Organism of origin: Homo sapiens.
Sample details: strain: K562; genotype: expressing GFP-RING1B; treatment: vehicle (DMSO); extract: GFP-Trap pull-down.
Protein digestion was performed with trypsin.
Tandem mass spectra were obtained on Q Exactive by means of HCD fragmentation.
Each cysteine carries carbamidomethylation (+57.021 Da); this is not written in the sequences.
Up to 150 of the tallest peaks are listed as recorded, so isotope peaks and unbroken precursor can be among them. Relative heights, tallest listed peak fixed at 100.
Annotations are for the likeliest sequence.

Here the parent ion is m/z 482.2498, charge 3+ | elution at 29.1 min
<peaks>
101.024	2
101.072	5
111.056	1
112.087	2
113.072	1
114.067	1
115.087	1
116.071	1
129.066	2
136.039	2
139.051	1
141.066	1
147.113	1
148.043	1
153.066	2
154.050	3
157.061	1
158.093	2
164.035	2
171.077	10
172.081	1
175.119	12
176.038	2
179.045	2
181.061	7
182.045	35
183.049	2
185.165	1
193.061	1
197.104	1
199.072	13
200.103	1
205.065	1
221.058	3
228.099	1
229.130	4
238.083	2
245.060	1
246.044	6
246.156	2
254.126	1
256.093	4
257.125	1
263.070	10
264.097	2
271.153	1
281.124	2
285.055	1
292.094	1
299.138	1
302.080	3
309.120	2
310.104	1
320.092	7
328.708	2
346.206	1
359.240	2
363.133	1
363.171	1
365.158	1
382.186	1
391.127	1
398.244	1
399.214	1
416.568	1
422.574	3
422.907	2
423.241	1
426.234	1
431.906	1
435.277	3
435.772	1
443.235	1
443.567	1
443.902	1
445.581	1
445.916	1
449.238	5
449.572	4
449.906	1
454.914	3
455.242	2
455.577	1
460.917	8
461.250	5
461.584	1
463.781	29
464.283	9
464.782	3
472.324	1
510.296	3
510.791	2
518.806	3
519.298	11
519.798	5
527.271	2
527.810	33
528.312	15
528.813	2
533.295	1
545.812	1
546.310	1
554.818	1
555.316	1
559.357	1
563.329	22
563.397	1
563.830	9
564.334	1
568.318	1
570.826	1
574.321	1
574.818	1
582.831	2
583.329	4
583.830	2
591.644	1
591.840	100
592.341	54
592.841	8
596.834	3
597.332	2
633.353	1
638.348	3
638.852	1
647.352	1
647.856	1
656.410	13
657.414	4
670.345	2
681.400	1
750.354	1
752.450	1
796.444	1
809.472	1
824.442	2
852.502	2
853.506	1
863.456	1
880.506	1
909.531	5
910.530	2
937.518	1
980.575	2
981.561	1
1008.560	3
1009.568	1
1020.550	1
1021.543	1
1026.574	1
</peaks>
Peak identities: 175.119 y1 | 246.156 y2 | 359.240 y3 | 472.324 y4 | 559.357 y5 | 656.410 y6 | 328.708 y6(2+) | 463.781 y9(2+) | 527.810 y10(2+) | 563.329 y11(2+) | 591.840 y12(2+) | 263.070 b2 | 320.092 b3 | 391.127 b4 | 158.093 y1-NH3 | 229.130 y2-NH3 | 398.244 y7-NH3(2+) | 852.502 y8-NH3 | 909.531 y9-NH3 | 518.806 y10-H2O(2+) | 519.298 y10-NH3(2+) | 554.818 y11-NH3(2+) | 582.831 y12-H2O(2+) | 583.329 y12-NH3(2+) | 199.072 b2-CH4SO | 245.060 b2-H2O | 256.093 b3-CH4SO | 302.080 b3-H2O | 292.094 a3 | 363.133 a4 | 460.917 precursor-CH4SO(3+) | 129.066 int. GA | 200.103 int. AQ | 205.065 int. M(ox)G | 257.125 int. GAQ | 271.153 int. GGR | 399.214 int. QGGR | 101.072 immonium Q | 112.087 immonium R-NH3 | 461.250 precursor-CH4SO(3+)+i | 461.584 precursor-CH4SO(3+)+2i | 464.283 y9(2+)+i | 464.782 y9(2+)+2i | 519.798 y10-NH3(2+)+i | 528.312 y10(2+)+i | 528.813 y10(2+)+2i | 555.316 y11-NH3(2+)+i | 563.830 y11(2+)+i | 564.334 y11(2+)+2i | 583.830 y12-NH3(2+)+i | 592.341 y12(2+)+i | 592.841 y12(2+)+2i | 657.414 y6+i | 853.506 y8-NH3+i | 910.530 y9-NH3+i
Best match: DM(ox)GAQGGRPSLIAR (0.99)
Error: +1.6 ppm
Protein match: Chromobox protein homolog 8 (CBX8, Q9HC52)
Species: Homo sapiens
Residues whose order the peaks leave open: D1-M2, G6-R8